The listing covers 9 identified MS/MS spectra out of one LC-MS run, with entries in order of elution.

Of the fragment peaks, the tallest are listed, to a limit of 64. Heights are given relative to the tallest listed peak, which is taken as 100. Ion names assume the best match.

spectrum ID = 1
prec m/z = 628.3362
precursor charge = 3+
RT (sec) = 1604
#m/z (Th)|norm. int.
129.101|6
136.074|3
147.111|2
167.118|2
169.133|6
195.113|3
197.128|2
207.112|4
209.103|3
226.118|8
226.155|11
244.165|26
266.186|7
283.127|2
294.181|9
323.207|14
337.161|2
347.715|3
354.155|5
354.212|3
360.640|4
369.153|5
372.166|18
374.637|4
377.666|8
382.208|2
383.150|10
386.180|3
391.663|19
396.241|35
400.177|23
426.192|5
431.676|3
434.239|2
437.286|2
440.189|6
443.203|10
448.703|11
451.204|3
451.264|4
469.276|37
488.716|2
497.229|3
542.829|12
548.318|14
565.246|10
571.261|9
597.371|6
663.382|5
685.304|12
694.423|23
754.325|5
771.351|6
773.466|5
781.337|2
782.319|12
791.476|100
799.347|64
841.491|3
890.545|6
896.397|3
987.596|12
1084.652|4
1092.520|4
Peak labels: {"y1-H2O+": 129.101, "imm(Y)": 136.074, "y1+": 147.111, "internal PP-CO": 167.118, "internal PV-CO": 169.133, "internal PP": 195.113, "internal PV": 197.128, "a2+": 207.112, "internal HA": 209.103, "internal PQ": 226.118, "y2-H2O+": 226.155, "y2+": 244.165, "internal PPV": 294.181, "internal PPK": 323.207, "internal HAQ": 337.161, "y6++": 347.715, "b3-H2O+": 354.155, "y3-H2O+": 354.212, "b3+": 372.166, "b7-NH3++": 391.663, "y7++": 396.241, "b7++": 400.177, "b8-NH3++": 440.189, "b4+": 443.203, "b8++": 448.703, "internal HAQN": 451.204, "y4-H2O+": 451.264, "y4+": 469.276, "b9-NH3++": 488.716, "b9++": 497.229, "y10++": 542.829, "internal PPKPQ": 548.318, "b5+": 571.261, "y5+": 597.371, "b6+": 685.304, "y6+": 694.423, "a7+": 771.351, "b7-H2O+": 781.337, "b7-NH3+": 782.319, "y7+": 791.476, "b7+": 799.347, "y8+": 890.545, "b8+": 896.397, "y9+": 987.596, "y10+": 1084.652, "b10+": 1092.520}
Match: AYHAQNNPPVPPKPQPK
Chance of being right: 99%
Could also be: none
Modified residues: none
Error: +1.0 ppm
Explained intensity: 87%
From protein: Activity-dependent neuroprotector homeobox protein (ADNP, Q9H2P0)
Protein's organism: Homo sapiens

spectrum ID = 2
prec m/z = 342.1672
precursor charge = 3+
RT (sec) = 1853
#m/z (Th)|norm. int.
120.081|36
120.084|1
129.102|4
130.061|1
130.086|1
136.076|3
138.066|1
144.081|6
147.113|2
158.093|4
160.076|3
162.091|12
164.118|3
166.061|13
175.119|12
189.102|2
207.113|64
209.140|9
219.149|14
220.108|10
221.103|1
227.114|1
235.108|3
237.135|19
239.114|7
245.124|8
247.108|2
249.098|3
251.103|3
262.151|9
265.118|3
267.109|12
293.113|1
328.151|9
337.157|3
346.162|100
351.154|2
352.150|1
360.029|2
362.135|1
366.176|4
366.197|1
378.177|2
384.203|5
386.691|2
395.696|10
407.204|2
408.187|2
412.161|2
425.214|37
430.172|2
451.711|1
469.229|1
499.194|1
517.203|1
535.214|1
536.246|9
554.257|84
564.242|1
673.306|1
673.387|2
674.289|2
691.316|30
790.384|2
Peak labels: {"imm(F)": 120.081, "imm(Y)": 136.076, "y1-NH3+": 158.093, "y1+": 175.119, "a2+": 207.113, "internal VH-CO": 209.140, "b4-H2O++": 227.114, "b2+": 235.108, "internal VH": 237.135, "internal HE-CO": 239.114, "y2-NH3+": 245.124, "internal HE-H2O": 249.098, "internal YS": 251.103, "y2+": 262.151, "internal EY-CO": 265.118, "internal HE": 267.109, "internal EY": 293.113, "y5-H2O++": 337.157, "y5++": 346.162, "internal VHE": 366.176, "internal FVH": 384.203, "y6-H2O++": 386.691, "y6++": 395.696, "y3-H2O+": 407.204, "y3-NH3+": 408.187, "internal HEY-H2O": 412.161, "y3+": 425.214, "internal HEY": 430.172, "y7++": 469.229, "internal HEYS": 517.203, "y4-H2O+": 536.246, "y4+": 554.257, "y5-H2O+": 673.306, "y5-NH3+": 674.289, "y5+": 691.316, "y6+": 790.384}
Match: SFVHEYSR
Chance of being right: 99%
Could also be: none
Modified residues: none
Error: +2.3 ppm
Explained intensity: 83%
From protein: Alpha-fetoprotein (AFP, P02771)
Protein's organism: Homo sapiens

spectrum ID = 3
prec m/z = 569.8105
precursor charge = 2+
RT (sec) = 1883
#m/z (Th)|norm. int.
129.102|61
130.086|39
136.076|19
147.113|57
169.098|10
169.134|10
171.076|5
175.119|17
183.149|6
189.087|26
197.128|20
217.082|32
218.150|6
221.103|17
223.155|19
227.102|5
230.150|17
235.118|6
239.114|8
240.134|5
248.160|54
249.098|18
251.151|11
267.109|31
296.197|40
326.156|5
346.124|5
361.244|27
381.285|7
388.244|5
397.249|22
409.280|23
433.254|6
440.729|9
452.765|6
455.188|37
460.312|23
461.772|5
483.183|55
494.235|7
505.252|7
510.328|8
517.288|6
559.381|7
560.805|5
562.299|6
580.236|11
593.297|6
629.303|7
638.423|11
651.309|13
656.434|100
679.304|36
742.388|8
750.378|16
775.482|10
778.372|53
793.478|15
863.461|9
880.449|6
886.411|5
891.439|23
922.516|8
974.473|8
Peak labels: {"y1-H2O+": 129.102, "y1-NH3+": 130.086, "y1+": 147.113, "internal PV-CO": 169.134, "a2+": 189.087, "internal PV": 197.128, "b2+": 217.082, "y2-H2O+": 230.150, "internal HP": 235.118, "internal EH-CO": 239.114, "y2+": 248.160, "internal EH-H2O": 249.098, "internal EH": 267.109, "internal PVV": 296.197, "b3+": 346.124, "y3+": 361.244, "y7-H2O++": 388.244, "y7++": 397.249, "internal PVVL": 409.280, "internal HPVV": 433.254, "y8-H2O++": 452.765, "a4+": 455.188, "y4+": 460.312, "y8++": 461.772, "b4+": 483.183, "internal PVVLT": 510.328, "y9-H2O++": 517.288, "y5+": 559.381, "p-H2O++": 560.805, "b5+": 580.236, "y6-H2O+": 638.423, "a6+": 651.309, "y6+": 656.434, "b6+": 679.304, "a7+": 750.378, "y7-H2O+": 775.482, "b7+": 778.372}
Match: SQ(deam)EHPVVLTK
Chance of being right: 99%
Could also be: none
Modified residues: deamidation on Q2
Error: +3.0 ppm
Explained intensity: 78%
From protein: Carbamoyl-phosphate synthase [ammonia], mitochondrial (CPS1, P31327)
Protein's organism: Homo sapiens

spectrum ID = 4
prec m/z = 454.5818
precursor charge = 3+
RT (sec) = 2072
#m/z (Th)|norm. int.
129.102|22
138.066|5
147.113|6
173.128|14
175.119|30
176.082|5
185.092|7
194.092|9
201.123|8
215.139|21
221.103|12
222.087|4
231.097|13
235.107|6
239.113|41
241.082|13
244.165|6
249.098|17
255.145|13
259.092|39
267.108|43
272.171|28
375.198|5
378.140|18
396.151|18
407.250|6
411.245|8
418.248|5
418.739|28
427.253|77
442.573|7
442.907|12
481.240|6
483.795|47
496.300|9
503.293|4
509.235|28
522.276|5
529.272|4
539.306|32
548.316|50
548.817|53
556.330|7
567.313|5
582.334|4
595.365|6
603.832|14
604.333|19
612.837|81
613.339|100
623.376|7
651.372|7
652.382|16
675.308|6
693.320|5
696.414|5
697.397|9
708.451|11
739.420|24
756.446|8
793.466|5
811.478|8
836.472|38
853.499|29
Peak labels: {"internal SL-CO": 173.128, "y1+": 175.119, "internal PS": 185.092, "internal SL": 201.123, "internal EE-CO": 231.097, "a2+": 239.113, "internal EE-H2O": 241.082, "b2-H2O+": 249.098, "y2-NH3+": 255.145, "internal EE": 259.092, "b2+": 267.108, "y2+": 272.171, "b3-H2O+": 378.140, "b3+": 396.151, "y3-NH3+": 411.245, "y7-H2O++": 418.248, "y7-NH3++": 418.739, "y7++": 427.253, "a4+": 481.240, "y8++": 483.795, "b4+": 509.235, "y4-NH3+": 539.306, "y9++": 548.316, "y9++ M+1": 548.817, "y4+": 556.330, "internal PSLQR": 582.334, "y10-H2O++": 603.832, "y10-H2O++ M+1": 604.333, "y10++": 612.837, "y10++ M+1": 613.339, "y5-NH3+": 652.382, "b6-H2O+": 675.308, "b6+": 693.320, "y6-NH3+": 739.420, "y6+": 756.446, "y7-NH3+": 836.472, "y7+": 853.499}
Match: HEELPSLQRPR
Chance of being right: 99%
Could also be: none
Modified residues: none
Error: +1.8 ppm
Explained intensity: 82%
From protein: Ras GTPase-activating-like protein IQGAP2 (IQGAP2, Q13576)
Protein's organism: Homo sapiens

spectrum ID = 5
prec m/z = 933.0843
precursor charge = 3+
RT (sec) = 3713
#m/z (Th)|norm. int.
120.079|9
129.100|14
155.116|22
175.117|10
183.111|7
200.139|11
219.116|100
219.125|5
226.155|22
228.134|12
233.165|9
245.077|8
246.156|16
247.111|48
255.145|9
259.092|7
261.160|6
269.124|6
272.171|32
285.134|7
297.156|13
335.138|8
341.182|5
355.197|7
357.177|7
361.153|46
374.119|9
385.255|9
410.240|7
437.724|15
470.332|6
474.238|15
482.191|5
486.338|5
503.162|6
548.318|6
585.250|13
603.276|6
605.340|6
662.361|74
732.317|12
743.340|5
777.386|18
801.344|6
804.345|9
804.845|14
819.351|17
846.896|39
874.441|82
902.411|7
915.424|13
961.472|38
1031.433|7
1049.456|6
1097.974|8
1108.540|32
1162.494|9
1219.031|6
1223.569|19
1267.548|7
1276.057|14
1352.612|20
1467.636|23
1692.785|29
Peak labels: {"imm(F)": 120.079, "y1+": 175.117, "b2-CH4SO+": 183.111, "internal NL-CO": 200.139, "a2+": 219.116, "internal PK": 226.155, "internal NL": 228.134, "internal ED": 245.077, "b2+": 247.111, "y2-NH3+": 255.145, "internal EE": 259.092, "y2+": 272.171, "b3-CH4SO+": 297.156, "internal PKD": 341.182, "internal EPK": 355.197, "internal NLE": 357.177, "b3+": 361.153, "internal EDE": 374.119, "y3+": 385.255, "b4-CH4SO+": 410.240, "y8++": 437.724, "b4+": 474.238, "internal EDEE": 503.162, "y4+": 548.318, "internal PKDED": 585.250, "b5+": 603.276, "y5+": 605.340, "y6+": 662.361, "internal PKDEDF": 732.317, "y7+": 777.386, "y15++": 846.896, "y8+": 874.441, "y16-H2O++": 902.411, "y9+": 961.472, "y19++": 1097.974, "y10+": 1108.540, "y20++": 1162.494, "y21++": 1219.031, "y11+": 1223.569, "y22-NH3++": 1267.548, "y22++": 1276.057, "y12+": 1352.612, "y13+": 1467.636, "y15+": 1692.785}
Match: M(ox)VNLEDEEEPKDEDFSPDGGYIPR
Chance of being right: 99%
Could also be: none
Modified residues: oxidation on M1
Error: +8.5 ppm
Explained intensity: 83%
From protein: Thioredoxin domain-containing protein 12 (TXNDC12, O95881)
Protein's organism: Homo sapiens

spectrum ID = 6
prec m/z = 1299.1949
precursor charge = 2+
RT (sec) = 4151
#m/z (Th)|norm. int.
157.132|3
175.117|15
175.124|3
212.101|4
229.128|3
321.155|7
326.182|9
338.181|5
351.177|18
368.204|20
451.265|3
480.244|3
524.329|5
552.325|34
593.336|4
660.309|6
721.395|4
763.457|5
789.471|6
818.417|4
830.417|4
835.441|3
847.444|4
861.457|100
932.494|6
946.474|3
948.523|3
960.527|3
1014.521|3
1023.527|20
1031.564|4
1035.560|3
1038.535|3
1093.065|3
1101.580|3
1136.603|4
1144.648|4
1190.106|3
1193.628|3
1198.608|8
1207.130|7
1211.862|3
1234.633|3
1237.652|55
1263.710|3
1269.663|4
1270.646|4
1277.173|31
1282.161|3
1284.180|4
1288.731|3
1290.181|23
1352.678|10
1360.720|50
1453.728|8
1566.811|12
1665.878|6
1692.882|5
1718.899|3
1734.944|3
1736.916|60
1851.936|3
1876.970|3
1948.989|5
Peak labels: {"a2+": 157.132, "y1+": 175.117, "internal PN": 212.101, "y2-NH3+": 321.155, "y2+": 338.181, "internal PNR": 368.204, "y3+": 451.265, "internal PPDAV": 480.244, "a5+": 524.329, "b5+": 552.325, "y5+": 593.336, "y6+": 721.395, "y7-NH3+": 818.417, "y7+": 835.441, "b8+": 861.457, "b9+": 932.494, "y8+": 948.523, "y19++": 1023.527, "b10+": 1031.564, "y9+": 1035.560, "b20++": 1038.535, "y20-NH3++": 1093.065, "y20++": 1101.580, "y10+": 1136.603, "b11+": 1144.648, "y22-NH3++": 1198.608, "y22++": 1207.130, "y11+": 1237.652, "p-H2O++": 1290.181, "y12+": 1352.678, "b13+": 1360.720, "y13+": 1453.728, "y14+": 1566.811, "y15+": 1665.878, "y16-H2O+": 1718.899, "y16+": 1736.916, "y17+": 1851.936, "b18+": 1876.970, "y18+": 1948.989}
Match: AIPNRPPDAVLTDTTSLNQAALYR
Chance of being right: 99%
Could also be: none
Modified residues: none
Error: +5.5 ppm
Explained intensity: 79%
From protein: Peroxisomal multifunctional enzyme type 2 (HSD17B4, P51659)
Protein's organism: Homo sapiens

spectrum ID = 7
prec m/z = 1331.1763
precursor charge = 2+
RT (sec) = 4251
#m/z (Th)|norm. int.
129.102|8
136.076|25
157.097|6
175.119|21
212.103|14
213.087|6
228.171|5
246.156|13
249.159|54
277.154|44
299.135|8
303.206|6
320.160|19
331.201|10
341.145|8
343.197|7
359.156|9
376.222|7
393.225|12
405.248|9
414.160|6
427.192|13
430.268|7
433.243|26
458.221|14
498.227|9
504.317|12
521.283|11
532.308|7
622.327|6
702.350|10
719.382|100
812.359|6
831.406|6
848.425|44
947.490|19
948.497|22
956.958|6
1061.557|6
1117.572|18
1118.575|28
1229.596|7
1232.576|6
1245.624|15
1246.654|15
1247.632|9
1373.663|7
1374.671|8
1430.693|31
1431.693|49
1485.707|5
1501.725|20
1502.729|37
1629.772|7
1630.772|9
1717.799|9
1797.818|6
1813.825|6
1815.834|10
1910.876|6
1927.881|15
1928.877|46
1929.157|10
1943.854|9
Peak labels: {"internal VG-CO": 129.102, "imm(Y)": 136.076, "internal VG": 157.097, "y1+": 175.119, "internal PN": 212.103, "internal DP": 213.087, "y2+": 246.156, "a2+": 249.159, "b2+": 277.154, "internal PNS": 299.135, "internal VGVS": 343.197, "internal GVSD": 359.156, "b3+": 376.222, "y3+": 393.225, "a4+": 405.248, "internal SDPN": 414.160, "internal PNSQ": 427.192, "b4+": 433.243, "internal PNSQA": 498.227, "a5+": 504.317, "y4+": 521.283, "b5+": 532.308, "y5+": 622.327, "y6-NH3+": 702.350, "y6+": 719.382, "y7+": 848.425, "y8+": 947.490, "y8+ M+1": 948.497}
Match: YLVGVSDPNSQAGQQGLVEPTQFAR
Chance of being right: 99%
Could also be: none
Modified residues: none
Error: +7.0 ppm
Explained intensity: 52%
From protein: Talin-1 (TLN1, Q9Y490)
Protein's organism: Homo sapiens

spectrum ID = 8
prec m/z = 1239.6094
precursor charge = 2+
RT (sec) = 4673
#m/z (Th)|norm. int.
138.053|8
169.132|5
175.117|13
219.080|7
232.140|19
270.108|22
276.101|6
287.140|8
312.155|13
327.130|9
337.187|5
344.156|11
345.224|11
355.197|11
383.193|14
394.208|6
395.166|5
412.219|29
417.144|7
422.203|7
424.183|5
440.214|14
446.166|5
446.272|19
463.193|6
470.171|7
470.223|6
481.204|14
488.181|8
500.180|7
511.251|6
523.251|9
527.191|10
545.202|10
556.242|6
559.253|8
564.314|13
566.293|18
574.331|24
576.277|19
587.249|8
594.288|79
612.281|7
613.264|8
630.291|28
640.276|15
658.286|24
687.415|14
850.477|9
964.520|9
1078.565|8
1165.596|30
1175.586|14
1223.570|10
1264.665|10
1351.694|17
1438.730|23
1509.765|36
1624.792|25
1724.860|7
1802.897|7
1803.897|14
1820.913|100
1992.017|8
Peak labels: {"y1+": 175.117, "b2+": 219.080, "y2+": 232.140, "internal GPD": 270.108, "b3+": 276.101, "internal PVD": 312.155, "internal GPDG": 327.130, "y3+": 345.224, "internal PDGL": 383.193, "internal M(ox)GPD": 417.144, "b5-CH4SO+": 424.183, "y4+": 446.272, "b5-H2O+": 470.171, "internal PVDAS": 470.223, "b6-CH4SO+": 481.204, "b5+": 488.181, "b6-H2O+": 527.191, "b6+": 545.202, "y5+": 574.331, "b7-CH4SO+": 594.288, "a7+": 630.291, "b7-H2O+": 640.276, "b7+": 658.286, "y6+": 687.415, "y7+": 850.477, "y8+": 964.520, "y9+": 1078.565, "y10+": 1165.596, "y11+": 1264.665, "y12+": 1351.694, "y13+": 1438.730, "y14+": 1509.765, "y15+": 1624.792, "y17-H2O+": 1802.897, "y17-NH3+": 1803.897, "y17+": 1820.913}
Match: AM(ox)GPDGLPVDASSVSNNYIQTLGR
Chance of being right: 99%
Could also be: none
Modified residues: oxidation on M2
Error: +7.5 ppm
Explained intensity: 71%
From protein: Catenin delta-1 (CTNND1, O60716)
Protein's organism: Homo sapiens

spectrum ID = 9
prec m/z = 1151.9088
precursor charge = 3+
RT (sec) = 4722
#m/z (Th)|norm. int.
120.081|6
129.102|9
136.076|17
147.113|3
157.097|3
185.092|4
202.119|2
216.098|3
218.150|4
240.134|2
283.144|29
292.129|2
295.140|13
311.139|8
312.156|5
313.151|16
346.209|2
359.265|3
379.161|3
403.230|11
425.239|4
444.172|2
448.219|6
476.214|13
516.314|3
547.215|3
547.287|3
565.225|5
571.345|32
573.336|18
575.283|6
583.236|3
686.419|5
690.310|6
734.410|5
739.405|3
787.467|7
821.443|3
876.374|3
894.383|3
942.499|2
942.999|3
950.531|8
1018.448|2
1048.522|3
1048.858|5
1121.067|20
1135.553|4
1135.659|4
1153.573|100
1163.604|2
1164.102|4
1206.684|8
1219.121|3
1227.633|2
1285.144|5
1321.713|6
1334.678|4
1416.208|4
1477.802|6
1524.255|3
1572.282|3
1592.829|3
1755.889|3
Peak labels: {"imm(F)": 120.081, "y1-H2O+": 129.102, "imm(Y)": 136.076, "y1+": 147.113, "y4++": 202.119, "y2+": 218.150, "a2+": 283.144, "internal PSQ-H2O": 295.140, "b2+": 311.139, "internal PSQ": 313.151, "y3+": 346.209, "internal SQY": 379.161, "y4+": 403.230, "internal DQAE": 444.172, "internal PSQY": 476.214, "y5+": 516.314, "y6+": 573.336, "internal PSQYV": 575.283, "y7+": 686.419, "internal PSQYVD": 690.310, "y15++": 739.405, "y8+": 787.467, "y18++": 942.499, "y18++ M+1": 942.999, "y9+": 950.531, "y29+++": 1048.522, "y29+++ M+1": 1048.858, "y22++": 1163.604, "y22++ M+1": 1164.102, "y12+": 1206.684, "y23-NH3++": 1219.121, "y23++": 1227.633, "y24++": 1285.144, "y13+": 1321.713, "y25++": 1334.678, "y26++": 1416.208, "y15+": 1477.802, "y29++": 1572.282, "y16+": 1592.829, "y17+": 1755.889}
Match: YFPSQYVDQAELEKYDGVDAGKYTIGLGQAK
Chance of being right: 99%
Could also be: none
Modified residues: none
Error: +7.8 ppm
Explained intensity: 53%
From protein: Hydroxymethylglutaryl-CoA synthase, cytoplasmic (HMGCS1, Q01581)
Protein's organism: Homo sapiens

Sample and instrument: Organism(s): Homo sapiens. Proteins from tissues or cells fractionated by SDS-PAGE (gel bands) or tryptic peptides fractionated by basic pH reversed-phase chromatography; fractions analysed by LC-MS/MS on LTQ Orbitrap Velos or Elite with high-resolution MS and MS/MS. The sample: clinical group: histologically normal; time: fetal; material: liver; extract: basic reversed-phase peptide fractionation; method: basic reversed-phase fractionation, LTQ Orbitrap Elite; fraction: 33. Acquired with HCD fragmentation.